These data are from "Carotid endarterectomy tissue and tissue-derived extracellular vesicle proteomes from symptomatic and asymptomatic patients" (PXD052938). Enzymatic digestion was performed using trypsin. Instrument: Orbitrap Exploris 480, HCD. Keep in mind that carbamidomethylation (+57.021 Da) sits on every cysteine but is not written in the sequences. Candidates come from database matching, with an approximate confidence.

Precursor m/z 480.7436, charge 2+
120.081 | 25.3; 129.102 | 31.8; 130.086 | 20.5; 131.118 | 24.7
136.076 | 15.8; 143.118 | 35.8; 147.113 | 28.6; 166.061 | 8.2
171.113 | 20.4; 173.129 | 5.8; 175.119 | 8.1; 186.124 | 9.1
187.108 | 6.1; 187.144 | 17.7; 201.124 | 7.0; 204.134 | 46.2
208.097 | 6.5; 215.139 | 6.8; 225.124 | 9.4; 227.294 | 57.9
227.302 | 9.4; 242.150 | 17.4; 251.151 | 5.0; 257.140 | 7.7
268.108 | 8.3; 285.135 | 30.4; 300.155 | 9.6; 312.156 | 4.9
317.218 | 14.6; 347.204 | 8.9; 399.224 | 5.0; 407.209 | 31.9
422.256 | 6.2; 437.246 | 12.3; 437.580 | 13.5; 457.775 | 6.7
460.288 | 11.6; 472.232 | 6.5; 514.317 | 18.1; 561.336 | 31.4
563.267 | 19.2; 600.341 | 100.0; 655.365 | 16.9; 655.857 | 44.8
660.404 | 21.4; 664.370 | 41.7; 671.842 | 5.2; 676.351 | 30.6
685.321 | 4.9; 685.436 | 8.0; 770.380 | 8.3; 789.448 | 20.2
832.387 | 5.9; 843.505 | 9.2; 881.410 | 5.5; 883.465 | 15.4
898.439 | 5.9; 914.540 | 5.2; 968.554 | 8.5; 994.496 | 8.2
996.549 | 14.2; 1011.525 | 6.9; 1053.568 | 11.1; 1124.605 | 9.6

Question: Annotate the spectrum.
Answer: 147.113 (y1 +K); 563.267 (y5); 676.351 (y6 +I); 407.209 (y7(2+) +H); 285.135 (b2 +FH); 129.102 (y1-18); 130.086 (y1-17); 257.140 (a2); 472.232 (precursor-17(2+)); 120.081 (F immonium)

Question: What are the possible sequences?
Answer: FHIGETEK
Match confidence: 99%

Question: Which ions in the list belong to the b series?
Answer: b2.

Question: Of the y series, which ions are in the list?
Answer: y1, y5, y6 and y7.